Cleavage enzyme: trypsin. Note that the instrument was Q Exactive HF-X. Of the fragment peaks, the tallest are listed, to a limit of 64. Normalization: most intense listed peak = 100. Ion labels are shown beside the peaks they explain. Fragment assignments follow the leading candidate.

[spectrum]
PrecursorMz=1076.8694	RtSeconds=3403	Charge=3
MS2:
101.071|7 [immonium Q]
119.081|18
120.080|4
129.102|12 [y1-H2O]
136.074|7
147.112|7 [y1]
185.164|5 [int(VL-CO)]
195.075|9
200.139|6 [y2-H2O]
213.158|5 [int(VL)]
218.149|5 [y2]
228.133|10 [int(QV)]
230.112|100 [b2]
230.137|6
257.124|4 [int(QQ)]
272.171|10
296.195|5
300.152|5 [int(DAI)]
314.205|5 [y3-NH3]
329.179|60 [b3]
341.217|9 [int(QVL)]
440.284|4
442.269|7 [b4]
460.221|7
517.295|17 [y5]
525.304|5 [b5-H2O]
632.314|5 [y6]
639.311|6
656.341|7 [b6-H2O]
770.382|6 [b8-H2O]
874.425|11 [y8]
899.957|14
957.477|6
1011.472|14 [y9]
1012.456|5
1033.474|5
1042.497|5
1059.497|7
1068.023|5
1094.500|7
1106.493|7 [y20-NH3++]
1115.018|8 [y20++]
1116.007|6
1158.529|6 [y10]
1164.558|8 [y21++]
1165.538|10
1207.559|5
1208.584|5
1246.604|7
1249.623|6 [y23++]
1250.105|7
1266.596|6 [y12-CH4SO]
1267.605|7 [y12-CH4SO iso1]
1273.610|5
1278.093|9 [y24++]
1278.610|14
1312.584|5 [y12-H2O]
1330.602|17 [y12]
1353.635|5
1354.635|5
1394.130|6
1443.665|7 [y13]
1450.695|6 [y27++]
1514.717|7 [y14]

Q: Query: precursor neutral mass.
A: Using (m/z − 1.00728) × 3, the mass is 3227.586 Da.

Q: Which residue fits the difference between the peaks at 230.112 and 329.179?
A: Difference 99.067, in line with valine (V) (residue mass 99.068).

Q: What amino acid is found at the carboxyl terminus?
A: K = lysine.

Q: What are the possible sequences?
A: TQVLTMGGLVEQQLTDAITAM(ox)HNQDGELAK, probability 99%

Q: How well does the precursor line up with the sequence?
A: The calculated m/z is 1076.8674, so the error is +1.9 ppm.